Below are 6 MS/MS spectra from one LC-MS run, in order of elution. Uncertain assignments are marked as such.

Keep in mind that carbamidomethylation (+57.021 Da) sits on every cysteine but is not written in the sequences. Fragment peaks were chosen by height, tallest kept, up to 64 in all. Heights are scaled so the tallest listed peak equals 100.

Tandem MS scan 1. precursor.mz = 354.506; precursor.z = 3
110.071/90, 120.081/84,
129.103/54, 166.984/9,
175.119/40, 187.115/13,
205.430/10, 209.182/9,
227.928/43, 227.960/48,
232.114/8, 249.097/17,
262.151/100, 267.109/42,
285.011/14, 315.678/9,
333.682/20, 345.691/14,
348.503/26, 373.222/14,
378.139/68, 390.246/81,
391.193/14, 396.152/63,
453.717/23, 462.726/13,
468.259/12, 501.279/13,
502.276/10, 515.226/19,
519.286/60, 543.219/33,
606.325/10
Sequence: HEEFEKSR
Est. probability: 99%
Share of listed intensity explained: 76%
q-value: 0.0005
Cleavage: one end was not made by the enzyme
Fragment ions:
- 262.151: y2
- 110.071: immonium H
- 120.081: immonium F
- 390.246: y3
- 378.139: b3-H2O
- 396.152: b3
- 519.286: y4
- 267.109: b2
- 175.119: y1
- 543.219: b4
- 348.503: precursor-H2O^3
- 453.717: y7-H2O^2
- 333.682: y5^2
- 515.226: a4
- 249.097: b2-H2O
- 373.222: y3-NH3
- 187.115: y3-NH3^2
- 462.726: y7^2
- 501.279: y4-H2O

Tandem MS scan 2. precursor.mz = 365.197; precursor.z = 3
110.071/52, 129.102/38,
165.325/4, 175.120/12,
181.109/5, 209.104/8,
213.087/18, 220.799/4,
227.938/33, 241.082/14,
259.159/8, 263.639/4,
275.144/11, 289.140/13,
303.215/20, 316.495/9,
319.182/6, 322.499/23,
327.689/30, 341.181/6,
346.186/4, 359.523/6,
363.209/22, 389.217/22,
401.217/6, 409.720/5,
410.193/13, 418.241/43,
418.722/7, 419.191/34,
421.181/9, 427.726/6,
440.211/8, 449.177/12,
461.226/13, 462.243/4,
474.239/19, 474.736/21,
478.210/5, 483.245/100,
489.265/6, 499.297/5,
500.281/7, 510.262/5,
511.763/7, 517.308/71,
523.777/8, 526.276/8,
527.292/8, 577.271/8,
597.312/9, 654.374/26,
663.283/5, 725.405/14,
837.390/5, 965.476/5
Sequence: GVT(-18.01)EAHVDRK
Est. probability: 55%
Other possibilities: GVTE(-18.01)AHVDRK (30%)
Protein match: ES1 protein homolog, mitochondrial isoform X1 (CUNH21orf33, A0AAX6P2N6)
Fragment ions for the first candidate:
- 517.308: y4
- 110.071: immonium H
- 418.241: y3
- 129.102: a2
- 327.689: y5^2
- 654.374: y5
- 363.209: y6^2
- 474.736: b9^2 iso1
- 303.215: y2
- 474.239: b9^2
- 213.087: int(T(-18.01)E)
- 725.405: y6
- 289.140: b6^2
- 421.181: int(T(-18.01)EAH)
- 209.104: int(AH)
- 577.271: b6
- 259.159: y4^2
- 440.211: b5
- 418.722: y7-H2O^2
- 500.281: y4-NH3
- 427.726: y7^2
- 401.217: y3-NH3
- 359.523: precursor-NH3^3
- 499.297: y4-H2O
- 510.262: y9-NH3^2
- 181.109: int(AH-CO)

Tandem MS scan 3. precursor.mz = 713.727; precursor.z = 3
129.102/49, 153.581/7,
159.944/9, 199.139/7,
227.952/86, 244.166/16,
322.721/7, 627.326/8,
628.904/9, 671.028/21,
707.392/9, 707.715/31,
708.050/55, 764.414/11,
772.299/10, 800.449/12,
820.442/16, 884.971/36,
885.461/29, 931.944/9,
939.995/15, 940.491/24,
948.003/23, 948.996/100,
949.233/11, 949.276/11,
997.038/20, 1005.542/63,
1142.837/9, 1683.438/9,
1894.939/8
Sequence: KLQELSSRPSPDRELASPK via the M+1 peak
Est. probability: 90%
Share of listed intensity explained: 65%
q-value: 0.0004
Fragment ions:
- 948.996: y17^2
- 1005.542: y18^2
- 708.050: precursor-NH3^3 iso1
- 129.102: y1-H2O
- 884.971: y16^2
- 707.715: precursor-NH3^3
- 940.491: y17-NH3^2
- 948.003: b17^2
- 997.038: y18-NH3^2
- 820.442: y15^2
- 244.166: y2
- 939.995: y17-H2O^2
- 800.449: y7
- 707.392: precursor-H2O^3
- 627.326: y6-NH3

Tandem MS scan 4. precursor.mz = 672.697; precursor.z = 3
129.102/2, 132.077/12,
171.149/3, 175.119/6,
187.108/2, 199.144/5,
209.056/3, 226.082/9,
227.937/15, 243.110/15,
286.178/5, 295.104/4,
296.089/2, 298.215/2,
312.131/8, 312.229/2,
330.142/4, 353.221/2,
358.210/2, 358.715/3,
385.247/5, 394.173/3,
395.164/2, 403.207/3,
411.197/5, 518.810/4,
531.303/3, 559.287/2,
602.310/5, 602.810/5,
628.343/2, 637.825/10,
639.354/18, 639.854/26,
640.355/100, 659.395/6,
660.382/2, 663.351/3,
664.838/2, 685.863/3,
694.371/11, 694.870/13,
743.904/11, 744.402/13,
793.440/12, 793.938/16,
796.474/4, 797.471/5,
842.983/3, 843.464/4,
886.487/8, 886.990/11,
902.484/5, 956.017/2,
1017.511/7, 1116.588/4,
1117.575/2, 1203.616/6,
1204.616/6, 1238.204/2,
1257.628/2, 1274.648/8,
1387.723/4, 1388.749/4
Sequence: NQSVVVLASVDQDKKNNR via the M+2 peak
Est. probability: 99%
Share of listed intensity explained: 49%
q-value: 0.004
Protein match: Regucalcin (Rgn, A0AAX6QAM2)
Fragment ions:
- 793.938: y14^2 iso1
- 243.110: b2
- 744.402: y13^2 iso1
- 694.870: y12^2 iso1
- 793.440: y14^2
- 743.904: y13^2
- 694.371: y12^2
- 886.990: y16^2 iso1
- 637.825: y11^2
- 226.082: b2-NH3
- 312.131: b3-H2O
- 1274.648: y11
- 886.487: y16^2
- 1017.511: y8
- 1204.616: y10 iso1
- 175.119: y1
- 659.395: y5
- 1203.616: y10
- 286.178: int(SVV)
- 411.197: b4-H2O
- 902.484: y7
- 602.810: y10^2 iso1
- 385.247: int(SVVV)
- 602.310: y10^2
- 1387.723: y12
- 1116.588: y9
- 330.142: b3
- 403.207: y3
- 685.863: y12-NH3^2
- 531.303: y4
- 312.229: int(VVL)
- 298.215: int(VVV)
- 1257.628: y11-NH3

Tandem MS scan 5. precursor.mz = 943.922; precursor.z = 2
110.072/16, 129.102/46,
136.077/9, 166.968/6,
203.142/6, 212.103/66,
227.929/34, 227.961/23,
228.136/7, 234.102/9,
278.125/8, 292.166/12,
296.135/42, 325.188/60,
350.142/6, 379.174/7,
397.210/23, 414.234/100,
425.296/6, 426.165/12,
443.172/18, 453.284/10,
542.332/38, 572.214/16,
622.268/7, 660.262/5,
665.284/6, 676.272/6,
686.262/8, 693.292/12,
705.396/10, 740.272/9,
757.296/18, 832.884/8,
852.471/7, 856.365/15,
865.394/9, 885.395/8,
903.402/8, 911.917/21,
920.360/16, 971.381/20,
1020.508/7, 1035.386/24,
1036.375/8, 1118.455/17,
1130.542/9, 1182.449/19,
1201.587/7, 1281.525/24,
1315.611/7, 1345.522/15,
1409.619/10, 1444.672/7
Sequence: GTHM(+15.99)ENAYDFYKPNLA
Est. probability: 99%
Share of listed intensity explained: 74%
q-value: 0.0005
Cleavage: one end was not made by the enzyme
Fragment ions:
- 414.234: y4
- 212.103: int(PN)
- 325.188: int(PNL)
- 296.135: b3
- 542.332: y5
- 1035.386: b9
- 1281.525: b11-CH4SO
- 397.210: y4-NH3
- 1182.449: b10
- 443.172: b4
- 757.296: b7
- 1118.455: b10-CH4SO
- 572.214: b5
- 110.072: immonium H
- 920.360: b8
- 856.365: y14-NH3^2
- 1345.522: b11
- 292.166: int(YK)
- 426.165: int(YDF)
- 693.292: b7-CH4SO
- 453.284: int(KPNL)
- 1409.619: b12-CH4SO
- 705.396: y6
- 136.077: immonium Y
- 740.272: b7-NH3
- 1130.542: y9
- 686.262: b6
- 278.125: b3-H2O
- 1444.672: y12
- 852.471: y7
- 1201.587: y10
- 228.136: int(NL)
- 379.174: b4-CH4SO
- 1315.611: y11
- 203.142: y2

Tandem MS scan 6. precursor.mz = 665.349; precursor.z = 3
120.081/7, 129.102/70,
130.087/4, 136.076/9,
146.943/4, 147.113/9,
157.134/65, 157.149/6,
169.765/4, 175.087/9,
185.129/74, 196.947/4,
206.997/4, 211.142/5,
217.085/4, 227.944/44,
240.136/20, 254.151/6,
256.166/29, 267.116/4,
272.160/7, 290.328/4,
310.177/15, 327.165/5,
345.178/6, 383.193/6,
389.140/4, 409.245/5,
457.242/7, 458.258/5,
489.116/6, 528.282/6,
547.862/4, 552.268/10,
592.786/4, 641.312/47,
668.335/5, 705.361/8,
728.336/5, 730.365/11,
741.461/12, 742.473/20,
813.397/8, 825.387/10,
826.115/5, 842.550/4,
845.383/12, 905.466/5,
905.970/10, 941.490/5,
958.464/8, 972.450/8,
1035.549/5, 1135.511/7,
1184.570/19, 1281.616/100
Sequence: LAALSEKPPEIDW(+15.99)AFYK
Est. probability: 75%
Fragment ions:
- 1281.616: y10
- 185.129: b2
- 129.102: y1-H2O
- 157.134: a2
- 641.312: y10^2
- 256.166: b3
- 1184.570: y9
- 310.177: y2
- 845.383: y6
- 552.268: int(PPEID)
- 905.970: y15^2 iso1
- 147.113: y1
- 136.076: immonium Y
- 813.397: y13^2
- 705.361: y11^2
- 958.464: y7
- 457.242: y3
- 120.081: immonium F
- 272.160: int(ALS)
- 345.178: int(SEK)
- 528.282: y4
- 254.151: int(ALS-H2O)
- 327.165: int(SEK-H2O)
- 458.258: int(LSEK)
- 905.466: y15^2
- 592.786: y9^2
- 130.087: y1-NH3

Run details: Species listed for the study: Mus musculus and Heterocephalus glaber. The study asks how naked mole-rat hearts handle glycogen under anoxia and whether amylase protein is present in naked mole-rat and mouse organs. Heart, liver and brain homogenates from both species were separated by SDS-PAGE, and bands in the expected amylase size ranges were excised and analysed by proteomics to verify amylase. Conditions of this sample: extract: in-gel tryptic digest. Digested with trypsin. Instrument and fragmentation method: Orbitrap Exploris 480, HCD.